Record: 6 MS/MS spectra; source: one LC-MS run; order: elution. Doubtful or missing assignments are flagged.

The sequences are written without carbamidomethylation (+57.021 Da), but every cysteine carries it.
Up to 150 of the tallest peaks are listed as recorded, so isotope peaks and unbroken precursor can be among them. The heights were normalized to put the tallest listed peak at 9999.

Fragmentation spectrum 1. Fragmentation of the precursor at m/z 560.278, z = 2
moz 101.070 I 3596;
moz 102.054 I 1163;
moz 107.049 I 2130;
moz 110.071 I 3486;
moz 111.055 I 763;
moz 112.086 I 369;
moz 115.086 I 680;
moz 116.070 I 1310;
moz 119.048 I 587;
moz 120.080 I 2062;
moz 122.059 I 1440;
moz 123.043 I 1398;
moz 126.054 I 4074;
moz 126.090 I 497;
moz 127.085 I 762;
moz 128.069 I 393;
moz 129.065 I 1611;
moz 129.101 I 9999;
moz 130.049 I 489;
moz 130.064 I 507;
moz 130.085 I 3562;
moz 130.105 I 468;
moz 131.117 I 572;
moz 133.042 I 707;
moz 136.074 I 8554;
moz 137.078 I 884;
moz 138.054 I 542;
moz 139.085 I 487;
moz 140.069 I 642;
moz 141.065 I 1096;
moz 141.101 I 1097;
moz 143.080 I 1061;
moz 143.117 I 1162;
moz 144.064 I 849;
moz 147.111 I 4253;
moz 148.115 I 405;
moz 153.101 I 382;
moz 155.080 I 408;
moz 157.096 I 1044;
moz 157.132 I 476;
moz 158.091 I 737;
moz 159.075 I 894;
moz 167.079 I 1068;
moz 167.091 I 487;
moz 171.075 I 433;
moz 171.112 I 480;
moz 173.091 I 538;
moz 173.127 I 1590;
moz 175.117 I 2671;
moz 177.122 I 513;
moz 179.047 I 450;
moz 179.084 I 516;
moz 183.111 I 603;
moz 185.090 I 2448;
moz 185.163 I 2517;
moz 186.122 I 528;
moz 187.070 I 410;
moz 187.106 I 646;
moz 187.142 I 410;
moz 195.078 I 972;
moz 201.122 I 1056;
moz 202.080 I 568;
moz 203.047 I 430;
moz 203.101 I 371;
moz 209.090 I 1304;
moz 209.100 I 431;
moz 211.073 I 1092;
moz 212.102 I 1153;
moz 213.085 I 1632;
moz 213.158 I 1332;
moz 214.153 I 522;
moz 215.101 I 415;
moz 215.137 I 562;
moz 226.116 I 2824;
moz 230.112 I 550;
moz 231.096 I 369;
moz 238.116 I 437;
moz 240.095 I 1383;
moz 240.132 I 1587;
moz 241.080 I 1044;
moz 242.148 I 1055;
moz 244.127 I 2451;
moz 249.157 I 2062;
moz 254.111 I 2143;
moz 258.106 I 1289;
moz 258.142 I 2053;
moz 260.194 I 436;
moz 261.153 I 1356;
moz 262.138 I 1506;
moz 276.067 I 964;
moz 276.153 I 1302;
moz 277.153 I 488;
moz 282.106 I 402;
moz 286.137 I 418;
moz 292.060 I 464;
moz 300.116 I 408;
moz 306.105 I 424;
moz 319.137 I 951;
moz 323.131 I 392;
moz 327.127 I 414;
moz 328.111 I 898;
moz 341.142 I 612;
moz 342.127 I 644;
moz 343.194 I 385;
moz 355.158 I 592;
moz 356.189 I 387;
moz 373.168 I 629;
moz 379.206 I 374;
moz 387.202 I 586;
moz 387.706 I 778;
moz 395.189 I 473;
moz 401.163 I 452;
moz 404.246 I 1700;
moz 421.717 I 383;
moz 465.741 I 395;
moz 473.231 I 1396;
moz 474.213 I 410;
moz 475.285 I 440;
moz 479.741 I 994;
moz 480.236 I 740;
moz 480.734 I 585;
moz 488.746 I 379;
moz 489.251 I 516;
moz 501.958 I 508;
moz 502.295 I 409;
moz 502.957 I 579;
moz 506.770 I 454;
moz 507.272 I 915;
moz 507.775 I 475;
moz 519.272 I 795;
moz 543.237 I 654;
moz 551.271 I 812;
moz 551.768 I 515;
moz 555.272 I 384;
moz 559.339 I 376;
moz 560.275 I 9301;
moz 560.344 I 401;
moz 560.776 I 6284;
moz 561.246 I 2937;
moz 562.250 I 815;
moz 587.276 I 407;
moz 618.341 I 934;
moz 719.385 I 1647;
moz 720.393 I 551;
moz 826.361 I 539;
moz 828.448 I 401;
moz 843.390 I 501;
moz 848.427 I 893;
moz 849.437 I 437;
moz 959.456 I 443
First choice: (+42.01)-TQETVDKEK
Confidence in the match: 0.98
Bonds covered: 8 of 8; Protein: PRA1 family protein (bma-praf-3, A0A0H5S4I3); Observed mass: 1118.541 Da
What each peak is: y1 +K 147.111, y2 +E 276.153, y3 +K 404.246, y4 +D 519.272, y5 +V 618.341, y6 +T 719.385, y7 +E 848.427, y8++ +Q 488.746, b1 +(+42.01)-T 144.064, b3 +QE 401.163, y1-H2O 129.101, y1-NH3 130.085, y2-H2O 258.142, y8-NH3 959.456, y8-H2O++ 479.741, y8-NH3++ 480.236, b2-H2O 254.111, a1 116.070, a2 244.127, a3 373.168, precursor-H2O++ 551.271, precursor++ 560.275, int VDK 343.194, imm. Q 101.070, imm. E 102.054, y1 isotope 148.115, y2 isotope 277.153, y8-NH3++ isotope 480.734, precursor-H2O++ isotope 551.768, precursor++ isotope 560.776, y6 isotope 720.393, y7 isotope 849.437

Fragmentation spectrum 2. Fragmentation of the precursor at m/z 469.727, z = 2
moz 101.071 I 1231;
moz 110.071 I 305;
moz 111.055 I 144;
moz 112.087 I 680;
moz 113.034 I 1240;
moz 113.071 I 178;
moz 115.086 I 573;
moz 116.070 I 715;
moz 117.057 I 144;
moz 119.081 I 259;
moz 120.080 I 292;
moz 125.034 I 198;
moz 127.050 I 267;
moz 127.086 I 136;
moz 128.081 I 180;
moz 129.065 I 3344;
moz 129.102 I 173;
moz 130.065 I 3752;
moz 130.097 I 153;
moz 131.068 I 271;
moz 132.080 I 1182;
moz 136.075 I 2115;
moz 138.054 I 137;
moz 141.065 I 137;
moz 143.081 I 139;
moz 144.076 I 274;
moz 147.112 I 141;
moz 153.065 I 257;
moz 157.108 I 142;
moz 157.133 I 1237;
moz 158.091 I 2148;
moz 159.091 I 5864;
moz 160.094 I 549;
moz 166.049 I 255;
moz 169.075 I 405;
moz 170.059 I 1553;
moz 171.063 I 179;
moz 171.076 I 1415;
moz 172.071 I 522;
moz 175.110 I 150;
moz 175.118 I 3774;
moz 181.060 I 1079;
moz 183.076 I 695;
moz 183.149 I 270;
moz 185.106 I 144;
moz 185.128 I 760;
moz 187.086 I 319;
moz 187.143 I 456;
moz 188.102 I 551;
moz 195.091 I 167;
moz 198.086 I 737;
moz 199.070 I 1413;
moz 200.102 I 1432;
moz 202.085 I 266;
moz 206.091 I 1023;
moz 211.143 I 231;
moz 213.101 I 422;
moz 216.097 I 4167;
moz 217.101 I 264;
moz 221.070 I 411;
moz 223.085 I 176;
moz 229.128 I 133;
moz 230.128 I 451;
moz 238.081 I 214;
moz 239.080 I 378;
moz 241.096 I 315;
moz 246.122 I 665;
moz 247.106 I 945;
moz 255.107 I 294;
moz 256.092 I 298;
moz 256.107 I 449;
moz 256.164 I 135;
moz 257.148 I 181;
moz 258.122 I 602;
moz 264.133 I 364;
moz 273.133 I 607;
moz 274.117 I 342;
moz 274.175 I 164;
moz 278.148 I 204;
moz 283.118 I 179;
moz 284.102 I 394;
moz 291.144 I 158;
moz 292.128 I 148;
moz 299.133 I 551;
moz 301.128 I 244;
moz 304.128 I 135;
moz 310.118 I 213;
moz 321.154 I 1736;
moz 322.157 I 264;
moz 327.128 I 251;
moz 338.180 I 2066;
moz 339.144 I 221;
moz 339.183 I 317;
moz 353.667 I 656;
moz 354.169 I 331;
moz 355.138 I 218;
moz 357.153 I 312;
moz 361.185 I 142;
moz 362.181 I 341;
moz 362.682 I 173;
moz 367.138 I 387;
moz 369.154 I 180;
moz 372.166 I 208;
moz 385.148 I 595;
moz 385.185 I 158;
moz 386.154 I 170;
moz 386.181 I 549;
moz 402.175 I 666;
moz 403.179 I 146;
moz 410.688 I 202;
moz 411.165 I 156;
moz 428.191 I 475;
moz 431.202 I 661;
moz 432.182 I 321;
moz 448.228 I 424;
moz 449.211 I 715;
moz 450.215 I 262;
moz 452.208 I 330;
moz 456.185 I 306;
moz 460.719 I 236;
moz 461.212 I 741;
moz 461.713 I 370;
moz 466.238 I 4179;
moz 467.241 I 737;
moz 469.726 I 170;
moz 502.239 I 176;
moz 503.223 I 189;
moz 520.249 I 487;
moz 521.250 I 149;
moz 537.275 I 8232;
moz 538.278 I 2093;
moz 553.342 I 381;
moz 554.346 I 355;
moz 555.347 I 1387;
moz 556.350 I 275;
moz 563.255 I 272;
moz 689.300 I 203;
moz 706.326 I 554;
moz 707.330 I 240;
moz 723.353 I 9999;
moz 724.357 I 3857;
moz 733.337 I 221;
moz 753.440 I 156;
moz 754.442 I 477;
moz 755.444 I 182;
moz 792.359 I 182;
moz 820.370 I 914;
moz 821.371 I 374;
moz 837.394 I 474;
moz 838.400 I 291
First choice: none found
Observed mass: 937.439 Da

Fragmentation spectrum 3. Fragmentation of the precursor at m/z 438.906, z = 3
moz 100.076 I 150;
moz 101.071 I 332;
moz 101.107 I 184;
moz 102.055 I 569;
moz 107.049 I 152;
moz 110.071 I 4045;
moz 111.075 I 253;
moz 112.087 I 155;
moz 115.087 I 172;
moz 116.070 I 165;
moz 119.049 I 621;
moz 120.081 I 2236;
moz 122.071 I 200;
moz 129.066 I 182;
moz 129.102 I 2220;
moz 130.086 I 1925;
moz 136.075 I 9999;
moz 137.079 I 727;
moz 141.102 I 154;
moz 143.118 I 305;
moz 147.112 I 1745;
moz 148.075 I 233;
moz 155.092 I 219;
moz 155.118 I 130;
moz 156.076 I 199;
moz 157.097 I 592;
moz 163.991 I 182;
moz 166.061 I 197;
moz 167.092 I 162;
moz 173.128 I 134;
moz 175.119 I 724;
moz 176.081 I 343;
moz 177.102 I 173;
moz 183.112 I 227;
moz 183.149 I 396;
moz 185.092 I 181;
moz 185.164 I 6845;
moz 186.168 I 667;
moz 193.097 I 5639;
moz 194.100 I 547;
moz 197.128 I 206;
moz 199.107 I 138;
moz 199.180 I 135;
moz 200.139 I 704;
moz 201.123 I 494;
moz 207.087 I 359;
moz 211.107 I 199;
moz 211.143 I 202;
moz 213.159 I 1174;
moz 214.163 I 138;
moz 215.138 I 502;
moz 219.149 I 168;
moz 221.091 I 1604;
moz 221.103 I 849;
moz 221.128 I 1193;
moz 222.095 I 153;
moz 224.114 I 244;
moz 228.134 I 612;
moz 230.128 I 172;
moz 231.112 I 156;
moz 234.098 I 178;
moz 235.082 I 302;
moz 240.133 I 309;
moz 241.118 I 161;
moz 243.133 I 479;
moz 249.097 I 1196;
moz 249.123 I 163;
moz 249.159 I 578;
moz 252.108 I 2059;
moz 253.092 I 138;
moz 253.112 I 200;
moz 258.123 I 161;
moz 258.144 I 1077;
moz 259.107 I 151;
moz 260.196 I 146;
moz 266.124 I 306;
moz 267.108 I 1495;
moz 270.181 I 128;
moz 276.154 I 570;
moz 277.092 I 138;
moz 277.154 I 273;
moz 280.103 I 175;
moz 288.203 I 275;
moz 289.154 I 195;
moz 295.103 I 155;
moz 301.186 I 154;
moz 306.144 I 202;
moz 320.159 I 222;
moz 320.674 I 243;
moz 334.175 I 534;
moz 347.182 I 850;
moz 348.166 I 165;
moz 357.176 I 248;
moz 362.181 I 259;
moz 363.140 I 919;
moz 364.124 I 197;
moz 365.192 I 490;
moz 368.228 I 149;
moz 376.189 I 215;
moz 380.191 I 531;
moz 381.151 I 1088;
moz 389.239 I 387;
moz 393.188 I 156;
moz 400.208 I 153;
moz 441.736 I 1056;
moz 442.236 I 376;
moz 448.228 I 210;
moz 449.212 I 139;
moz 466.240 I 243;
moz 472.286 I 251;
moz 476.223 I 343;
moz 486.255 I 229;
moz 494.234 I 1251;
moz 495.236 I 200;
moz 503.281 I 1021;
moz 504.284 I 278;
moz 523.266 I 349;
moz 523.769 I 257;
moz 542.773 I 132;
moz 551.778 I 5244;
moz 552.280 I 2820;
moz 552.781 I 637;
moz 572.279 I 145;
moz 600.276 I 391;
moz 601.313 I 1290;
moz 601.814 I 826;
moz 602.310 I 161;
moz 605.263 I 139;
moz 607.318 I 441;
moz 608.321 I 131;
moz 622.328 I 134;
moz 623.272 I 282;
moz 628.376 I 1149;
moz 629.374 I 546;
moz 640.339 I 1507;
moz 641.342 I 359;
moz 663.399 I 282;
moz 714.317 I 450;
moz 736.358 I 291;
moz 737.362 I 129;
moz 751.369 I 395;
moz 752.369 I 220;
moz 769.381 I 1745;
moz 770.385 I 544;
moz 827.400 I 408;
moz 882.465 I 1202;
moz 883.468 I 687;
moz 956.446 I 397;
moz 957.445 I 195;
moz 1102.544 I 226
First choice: unknown
Observed mass: 1313.696 Da

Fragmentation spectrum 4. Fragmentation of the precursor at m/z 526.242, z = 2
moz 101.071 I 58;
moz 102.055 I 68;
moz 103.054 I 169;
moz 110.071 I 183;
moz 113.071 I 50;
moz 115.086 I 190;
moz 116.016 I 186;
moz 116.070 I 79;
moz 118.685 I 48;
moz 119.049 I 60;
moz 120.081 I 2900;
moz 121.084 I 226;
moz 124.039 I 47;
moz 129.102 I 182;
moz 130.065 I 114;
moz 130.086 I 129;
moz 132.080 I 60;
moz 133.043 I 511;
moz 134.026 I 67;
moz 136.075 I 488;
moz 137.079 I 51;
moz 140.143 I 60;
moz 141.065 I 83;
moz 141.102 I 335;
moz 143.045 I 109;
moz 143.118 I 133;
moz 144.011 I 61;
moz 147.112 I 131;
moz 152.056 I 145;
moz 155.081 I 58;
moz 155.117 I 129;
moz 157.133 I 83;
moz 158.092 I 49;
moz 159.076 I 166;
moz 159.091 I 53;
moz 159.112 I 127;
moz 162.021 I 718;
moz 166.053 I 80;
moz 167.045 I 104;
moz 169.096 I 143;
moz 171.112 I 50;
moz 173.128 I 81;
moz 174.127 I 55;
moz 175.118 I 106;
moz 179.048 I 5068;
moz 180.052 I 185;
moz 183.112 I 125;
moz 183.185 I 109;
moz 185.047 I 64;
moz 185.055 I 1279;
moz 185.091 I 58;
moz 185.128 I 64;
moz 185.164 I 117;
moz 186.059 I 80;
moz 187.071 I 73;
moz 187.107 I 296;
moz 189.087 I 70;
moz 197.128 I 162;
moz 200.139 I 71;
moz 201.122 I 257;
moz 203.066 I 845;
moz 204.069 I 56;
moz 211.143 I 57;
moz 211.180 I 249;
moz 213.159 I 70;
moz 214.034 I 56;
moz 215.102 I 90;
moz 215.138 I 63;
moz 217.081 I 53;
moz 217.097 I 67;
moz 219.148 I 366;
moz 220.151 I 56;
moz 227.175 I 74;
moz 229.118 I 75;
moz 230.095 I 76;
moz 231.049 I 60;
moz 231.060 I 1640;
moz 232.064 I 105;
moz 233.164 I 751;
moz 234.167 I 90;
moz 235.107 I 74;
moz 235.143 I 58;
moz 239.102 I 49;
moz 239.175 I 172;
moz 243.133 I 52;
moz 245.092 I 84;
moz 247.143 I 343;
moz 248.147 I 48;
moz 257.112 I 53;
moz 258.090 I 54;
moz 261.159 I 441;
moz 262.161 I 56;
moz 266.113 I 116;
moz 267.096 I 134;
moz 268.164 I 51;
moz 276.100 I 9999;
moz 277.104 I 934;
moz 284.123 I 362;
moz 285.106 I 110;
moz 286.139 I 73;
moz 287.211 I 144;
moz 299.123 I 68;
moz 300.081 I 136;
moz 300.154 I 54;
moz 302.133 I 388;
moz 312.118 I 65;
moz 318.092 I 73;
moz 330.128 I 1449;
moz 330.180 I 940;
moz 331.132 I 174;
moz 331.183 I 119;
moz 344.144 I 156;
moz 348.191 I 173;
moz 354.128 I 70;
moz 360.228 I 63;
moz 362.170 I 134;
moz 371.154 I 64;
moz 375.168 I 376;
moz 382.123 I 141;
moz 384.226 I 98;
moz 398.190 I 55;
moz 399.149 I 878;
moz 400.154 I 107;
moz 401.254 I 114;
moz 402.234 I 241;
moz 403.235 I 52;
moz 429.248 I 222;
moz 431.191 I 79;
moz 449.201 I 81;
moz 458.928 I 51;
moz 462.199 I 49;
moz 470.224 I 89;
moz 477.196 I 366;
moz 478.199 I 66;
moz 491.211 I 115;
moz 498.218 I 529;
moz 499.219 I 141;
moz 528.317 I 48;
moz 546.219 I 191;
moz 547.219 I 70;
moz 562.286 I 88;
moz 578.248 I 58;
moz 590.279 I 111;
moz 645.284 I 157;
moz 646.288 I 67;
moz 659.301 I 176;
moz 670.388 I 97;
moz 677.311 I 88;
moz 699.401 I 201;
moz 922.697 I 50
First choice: no confident match
Observed mass: 1050.469 Da

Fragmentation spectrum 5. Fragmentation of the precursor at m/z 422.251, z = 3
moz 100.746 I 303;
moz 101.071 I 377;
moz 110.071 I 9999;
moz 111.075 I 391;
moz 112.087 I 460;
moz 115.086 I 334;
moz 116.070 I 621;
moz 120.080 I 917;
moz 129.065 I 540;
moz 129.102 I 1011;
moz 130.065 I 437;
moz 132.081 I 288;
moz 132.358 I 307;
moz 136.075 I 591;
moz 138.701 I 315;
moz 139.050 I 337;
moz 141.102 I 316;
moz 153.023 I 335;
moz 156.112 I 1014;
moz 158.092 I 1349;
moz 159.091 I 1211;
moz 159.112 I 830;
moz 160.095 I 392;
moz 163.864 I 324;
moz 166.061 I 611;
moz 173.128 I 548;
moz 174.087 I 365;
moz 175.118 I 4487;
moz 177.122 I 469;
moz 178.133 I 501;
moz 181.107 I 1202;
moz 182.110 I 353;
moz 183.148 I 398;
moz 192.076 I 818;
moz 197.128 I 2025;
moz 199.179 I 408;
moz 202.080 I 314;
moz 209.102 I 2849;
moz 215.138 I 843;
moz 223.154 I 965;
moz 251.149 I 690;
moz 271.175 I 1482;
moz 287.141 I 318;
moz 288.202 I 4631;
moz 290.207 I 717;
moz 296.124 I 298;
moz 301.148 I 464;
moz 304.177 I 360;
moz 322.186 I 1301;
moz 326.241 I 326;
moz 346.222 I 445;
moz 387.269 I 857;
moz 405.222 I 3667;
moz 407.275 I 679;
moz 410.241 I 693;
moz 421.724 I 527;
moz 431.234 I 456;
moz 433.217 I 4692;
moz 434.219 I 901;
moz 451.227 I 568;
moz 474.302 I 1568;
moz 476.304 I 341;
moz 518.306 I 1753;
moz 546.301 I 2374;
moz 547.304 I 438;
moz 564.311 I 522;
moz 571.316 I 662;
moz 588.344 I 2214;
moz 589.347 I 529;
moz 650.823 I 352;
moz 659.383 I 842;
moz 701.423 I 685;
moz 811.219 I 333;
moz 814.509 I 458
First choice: ELAHIINSVLR
Confidence in the match: 0.99
Bonds covered: 7 of 10; Observed mass: 1263.731 Da
What each peak is: y1 +R 175.118, y2 +L 288.202, y3 +V 387.269, y4 +S 474.302, y5 +N 588.344, y6 +I 701.423, y7 +I 814.509, b4 451.227, b5 +I 564.311, y1-NH3 158.092, y2-NH3 271.175, y5-NH3 571.316, b4-H2O 433.217, b5-H2O 546.301, b6-H2O 659.383, a2 215.138, int NS-CO 174.087, int AH-CO 181.107, int NS 202.080, int AH 209.102, int HI-CO 223.154, int HI 251.149, int NSV 301.148, int LAH 322.186, imm. H 110.071, imm. R-NH3 112.087, imm. H isotope 111.075, int AH-CO isotope 182.110, b4-H2O isotope 434.219, b5-H2O isotope 547.304, y5 isotope 589.347

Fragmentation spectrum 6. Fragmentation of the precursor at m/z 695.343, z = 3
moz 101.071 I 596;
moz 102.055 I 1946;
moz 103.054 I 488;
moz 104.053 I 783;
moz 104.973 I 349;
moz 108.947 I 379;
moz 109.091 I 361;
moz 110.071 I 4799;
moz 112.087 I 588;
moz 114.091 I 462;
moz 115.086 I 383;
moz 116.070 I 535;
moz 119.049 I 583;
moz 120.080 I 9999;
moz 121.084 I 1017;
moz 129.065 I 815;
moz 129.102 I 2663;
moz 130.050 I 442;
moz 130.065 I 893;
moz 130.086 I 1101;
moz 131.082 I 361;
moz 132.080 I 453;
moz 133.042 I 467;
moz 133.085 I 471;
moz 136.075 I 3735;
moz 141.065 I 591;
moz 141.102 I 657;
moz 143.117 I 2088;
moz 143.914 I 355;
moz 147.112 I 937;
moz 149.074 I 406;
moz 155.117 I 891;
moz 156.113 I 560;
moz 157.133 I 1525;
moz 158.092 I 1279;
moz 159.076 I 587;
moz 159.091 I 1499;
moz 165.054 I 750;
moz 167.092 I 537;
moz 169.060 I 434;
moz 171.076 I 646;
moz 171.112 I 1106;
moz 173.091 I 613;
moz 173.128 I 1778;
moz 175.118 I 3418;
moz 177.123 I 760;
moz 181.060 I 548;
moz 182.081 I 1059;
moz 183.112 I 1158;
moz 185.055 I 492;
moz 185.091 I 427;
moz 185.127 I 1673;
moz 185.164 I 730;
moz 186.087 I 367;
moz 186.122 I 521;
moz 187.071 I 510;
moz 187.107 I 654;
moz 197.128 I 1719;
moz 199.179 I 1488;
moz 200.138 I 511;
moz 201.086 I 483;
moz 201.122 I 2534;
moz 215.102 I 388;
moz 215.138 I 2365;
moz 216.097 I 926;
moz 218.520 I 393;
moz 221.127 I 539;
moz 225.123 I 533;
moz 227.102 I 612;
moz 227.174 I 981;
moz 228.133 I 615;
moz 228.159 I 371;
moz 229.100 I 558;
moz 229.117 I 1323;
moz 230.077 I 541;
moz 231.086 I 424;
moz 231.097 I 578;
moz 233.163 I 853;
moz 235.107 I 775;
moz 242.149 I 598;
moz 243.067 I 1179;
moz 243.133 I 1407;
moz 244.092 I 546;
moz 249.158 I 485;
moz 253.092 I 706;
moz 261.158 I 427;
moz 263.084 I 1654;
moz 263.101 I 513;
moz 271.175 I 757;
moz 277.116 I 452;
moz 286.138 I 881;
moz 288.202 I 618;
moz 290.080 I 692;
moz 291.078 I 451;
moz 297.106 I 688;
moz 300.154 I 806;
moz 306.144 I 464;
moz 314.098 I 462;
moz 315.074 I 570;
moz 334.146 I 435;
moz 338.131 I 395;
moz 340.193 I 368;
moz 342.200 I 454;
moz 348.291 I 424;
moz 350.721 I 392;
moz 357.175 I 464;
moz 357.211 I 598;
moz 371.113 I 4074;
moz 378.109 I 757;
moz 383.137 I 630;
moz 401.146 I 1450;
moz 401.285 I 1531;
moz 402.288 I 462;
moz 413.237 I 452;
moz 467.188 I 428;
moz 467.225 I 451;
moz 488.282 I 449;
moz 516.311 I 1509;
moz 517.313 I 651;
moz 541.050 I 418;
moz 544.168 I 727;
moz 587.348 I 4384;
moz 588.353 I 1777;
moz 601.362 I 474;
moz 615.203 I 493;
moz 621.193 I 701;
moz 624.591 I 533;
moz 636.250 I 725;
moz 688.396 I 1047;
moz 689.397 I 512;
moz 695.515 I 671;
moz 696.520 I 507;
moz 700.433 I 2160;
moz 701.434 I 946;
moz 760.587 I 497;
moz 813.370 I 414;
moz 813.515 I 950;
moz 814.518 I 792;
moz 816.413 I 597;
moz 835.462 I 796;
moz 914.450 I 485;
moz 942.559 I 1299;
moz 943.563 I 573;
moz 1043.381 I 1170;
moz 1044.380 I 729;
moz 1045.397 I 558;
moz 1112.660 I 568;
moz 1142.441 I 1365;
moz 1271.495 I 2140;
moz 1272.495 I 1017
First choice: unidentified
Observed mass: 2083.007 Da

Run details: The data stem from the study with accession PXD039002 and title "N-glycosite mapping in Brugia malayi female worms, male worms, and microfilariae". Source species: Brugia malayi. Sample details: material: microfilariae; time: microfilariae; treatment: PNGase F deglycosylation in 18O water; extract: total tryptic peptides (no enrichment). The peptides come from proteins digested with trypsin. The measurements used Q Exactive as the mass spectrometer and HCD for fragmentation.